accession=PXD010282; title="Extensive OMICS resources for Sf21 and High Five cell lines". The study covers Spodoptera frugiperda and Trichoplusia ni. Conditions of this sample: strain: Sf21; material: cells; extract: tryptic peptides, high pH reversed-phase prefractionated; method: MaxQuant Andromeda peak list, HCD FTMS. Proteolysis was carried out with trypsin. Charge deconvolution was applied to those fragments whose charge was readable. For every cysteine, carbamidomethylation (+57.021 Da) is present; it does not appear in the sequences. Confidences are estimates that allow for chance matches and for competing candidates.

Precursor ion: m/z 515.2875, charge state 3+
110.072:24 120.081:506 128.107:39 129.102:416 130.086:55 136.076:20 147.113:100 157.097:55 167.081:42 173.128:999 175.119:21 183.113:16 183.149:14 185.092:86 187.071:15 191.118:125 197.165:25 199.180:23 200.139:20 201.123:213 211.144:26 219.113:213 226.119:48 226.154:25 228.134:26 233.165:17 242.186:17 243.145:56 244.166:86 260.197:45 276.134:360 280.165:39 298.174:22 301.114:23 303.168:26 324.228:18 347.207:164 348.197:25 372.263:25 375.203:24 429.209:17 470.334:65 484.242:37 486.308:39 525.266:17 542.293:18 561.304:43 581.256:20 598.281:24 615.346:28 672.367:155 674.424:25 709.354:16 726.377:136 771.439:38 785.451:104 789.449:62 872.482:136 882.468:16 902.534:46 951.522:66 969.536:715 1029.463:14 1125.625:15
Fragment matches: 147.113 (y1+); 244.166 (y2+); 372.263 (y3+); 486.308 (y4+); 615.346 (y5+); 785.451 (y7+); 969.536 (y9+); 1125.625 (y11+); 201.123 (b2+); 672.367 (b7+); 872.482 (b9+); 129.102 (y1-H2O+); 130.086 (y1-NH3+); 226.154 (y2-H2O+); 951.522 (y9-H2O+); 183.113 (b2-H2O+); 173.128 (a2+); 157.097 (internal GV); 167.081 (internal PS-H2O); 185.092 (internal PS); 187.071 (internal GE); 191.118 (internal FA-CO); 219.113 (internal FA); 228.134 (internal AGV); 243.145 (internal NK); 276.134 (internal FAG); 280.165 (internal PSL-H2O); 298.174 (internal PSL); 301.114 (internal GEN); 375.203 (internal FAGV); 429.209 (internal GENK); 484.242 (internal PSLGE); 598.281 (internal PSLGEN); 120.081 (Imm-F)
Matches:
1. SLFAGVPSLGENKPK (prob. 0.99)
Modified residues: none
Monoisotopic mass: 1542.8406 Da
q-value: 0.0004
Order taken from the database: S1-L2, F3-A4, G5-V6